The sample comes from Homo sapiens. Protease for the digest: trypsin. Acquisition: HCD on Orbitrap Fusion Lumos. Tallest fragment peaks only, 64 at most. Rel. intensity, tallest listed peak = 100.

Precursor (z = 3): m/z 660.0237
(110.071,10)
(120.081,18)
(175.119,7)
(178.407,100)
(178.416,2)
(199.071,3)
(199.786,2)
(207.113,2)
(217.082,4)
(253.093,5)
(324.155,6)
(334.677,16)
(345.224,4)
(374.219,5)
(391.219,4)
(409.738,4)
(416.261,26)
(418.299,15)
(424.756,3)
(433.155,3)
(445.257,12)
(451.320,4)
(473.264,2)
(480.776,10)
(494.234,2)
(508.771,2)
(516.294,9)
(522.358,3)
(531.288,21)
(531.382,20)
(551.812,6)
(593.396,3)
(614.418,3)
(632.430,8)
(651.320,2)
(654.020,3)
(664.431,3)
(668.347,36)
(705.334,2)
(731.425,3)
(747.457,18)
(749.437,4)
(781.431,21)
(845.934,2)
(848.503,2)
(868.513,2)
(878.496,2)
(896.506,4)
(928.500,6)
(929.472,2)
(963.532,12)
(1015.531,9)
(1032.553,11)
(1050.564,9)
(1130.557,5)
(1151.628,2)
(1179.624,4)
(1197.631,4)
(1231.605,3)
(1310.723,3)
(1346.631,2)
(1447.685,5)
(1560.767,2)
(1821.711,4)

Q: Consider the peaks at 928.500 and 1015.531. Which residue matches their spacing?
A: Gap 87.031: serine (S), residue mass 87.032.

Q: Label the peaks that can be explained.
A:
175.119 y1
345.224 y3
416.261 y4
531.288 y5
668.347 y6
334.677 y6²⁺
781.431 y7
391.219 y7²⁺
928.500 y8
1015.531 y9
1130.557 y10
1231.605 y11
1346.631 y12
1447.685 y13
1560.767 y14
418.299 b1
531.382 b2
632.430 b3
747.457 b4
848.503 b5
963.532 b6
1050.564 b7
1197.631 b8
1310.723 b9
845.934 b13²⁺
651.320 y6-NH3
614.418 b3-H2O
1032.553 b7-H2O
1179.624 b8-H2O
654.020 parent-H2O³⁺
199.071 internal-TD-H2O
217.082 internal-TD
253.093 internal-HD
433.155 internal-TDTD
110.071 Imm-H
120.081 Imm-F

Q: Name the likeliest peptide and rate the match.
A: [TMTpro]-LITDTDSFLHDAGLR [confident]

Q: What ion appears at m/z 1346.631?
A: Assignment for m/z 1346.631: y12, i.e. the last 12 residues (DTDSFLHDAGLR), charge 1+.

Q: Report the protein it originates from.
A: Microtubule cross-linking factor 1 (MTCL1, Q9Y4B5), residues 831 to 845.

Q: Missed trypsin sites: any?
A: Zero missed sites.

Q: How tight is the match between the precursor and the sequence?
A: Calculated m/z 660.0237 implies an error of 0.0 ppm.